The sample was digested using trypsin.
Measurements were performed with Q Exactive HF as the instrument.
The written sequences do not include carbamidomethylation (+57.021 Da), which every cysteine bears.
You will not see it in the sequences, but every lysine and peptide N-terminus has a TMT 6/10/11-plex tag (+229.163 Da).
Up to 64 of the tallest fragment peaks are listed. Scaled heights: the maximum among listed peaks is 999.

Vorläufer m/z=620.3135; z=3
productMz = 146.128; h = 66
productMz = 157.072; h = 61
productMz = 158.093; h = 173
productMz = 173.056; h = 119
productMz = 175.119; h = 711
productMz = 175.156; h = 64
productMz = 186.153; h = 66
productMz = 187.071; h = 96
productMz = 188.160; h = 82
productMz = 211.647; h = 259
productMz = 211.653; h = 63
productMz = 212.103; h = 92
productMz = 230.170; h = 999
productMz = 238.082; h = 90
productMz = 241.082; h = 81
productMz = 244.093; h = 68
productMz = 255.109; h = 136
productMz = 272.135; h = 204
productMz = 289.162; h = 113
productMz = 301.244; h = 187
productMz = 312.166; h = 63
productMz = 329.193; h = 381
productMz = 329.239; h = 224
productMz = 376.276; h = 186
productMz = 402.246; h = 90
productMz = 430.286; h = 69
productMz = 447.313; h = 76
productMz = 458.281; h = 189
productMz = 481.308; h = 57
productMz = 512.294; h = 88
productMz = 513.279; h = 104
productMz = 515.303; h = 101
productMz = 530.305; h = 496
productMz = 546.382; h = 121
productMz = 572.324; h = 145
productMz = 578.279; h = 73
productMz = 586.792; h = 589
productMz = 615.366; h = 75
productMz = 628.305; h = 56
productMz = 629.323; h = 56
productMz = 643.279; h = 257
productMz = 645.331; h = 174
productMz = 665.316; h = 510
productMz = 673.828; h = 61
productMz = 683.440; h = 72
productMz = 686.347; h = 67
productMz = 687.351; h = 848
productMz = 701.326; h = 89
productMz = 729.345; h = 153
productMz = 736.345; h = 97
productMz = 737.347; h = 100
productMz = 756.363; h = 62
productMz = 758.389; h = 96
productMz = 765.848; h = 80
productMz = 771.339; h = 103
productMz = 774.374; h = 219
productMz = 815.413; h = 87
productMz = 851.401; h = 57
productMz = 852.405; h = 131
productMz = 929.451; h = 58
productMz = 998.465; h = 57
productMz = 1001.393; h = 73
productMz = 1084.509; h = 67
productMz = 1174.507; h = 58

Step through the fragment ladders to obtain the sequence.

A precursor at m/z 620.3135 with charge 3+ means a neutral mass of 1857.919 Da.

y ions read from the C-terminal end; the starting point is water plus a proton (19.018):
y1 175.119: +156.101 = R
y2 289.162: +114.043 = N
y3 402.246: +113.084 = L/I
y4 530.305: +128.059 = Q
y5 645.331: +115.026 = D
y6 774.374: +129.043 = E
MH+ - last y ion: 1084.55 = a gap, not read here

b series, reading in from the N-terminus, initial value a proton (1.007):
b1 329.239: +328.232 = V with the terminal +229.16
b2 458.281: +129.042 = E
b3 515.303: +57.022 = G
b4 572.324: +57.021 = G
b5 687.351: +115.027 = D
b6 758.389: +71.038 = A
b7 815.413: +57.024 = G
b8 929.451: +114.038 = N

The complement of y 774.374 lies 156.11 from b 929.451: R

The sequence assigned to this spectrum is VEGGDAGNREDQINR, and its computed mass is 1857.913 Da. These steps cannot tell L from I.

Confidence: 0.99
Marked peaks: {"y1-NH3": 158.093, "internal GD": 173.056, "y1": 175.119, "internal EG": 187.071, "whole tag": 230.170, "internal DQ": 244.093, "y2-NH3": 272.135, "y2": 289.162, "a1": 301.244, "b1": 329.239, "y3": 402.246, "a2": 430.286, "b2": 458.281, "y4-H2O": 512.294, "y4-NH3": 513.279, "b3": 515.303, "y4": 530.305, "b4": 572.324, "y10-NH3^2+": 578.279, "y10^2+": 586.792, "y5-NH3": 628.305, "y5": 645.331, "b11^2+": 665.316, "b5": 687.351, "y13^2+": 701.326, "b12^2+": 729.345, "y6-H2O": 756.363, "b6": 758.389, "y14^2+": 765.848, "y6": 774.374, "b7": 815.413, "b8": 929.451, "y9-NH3": 1084.509}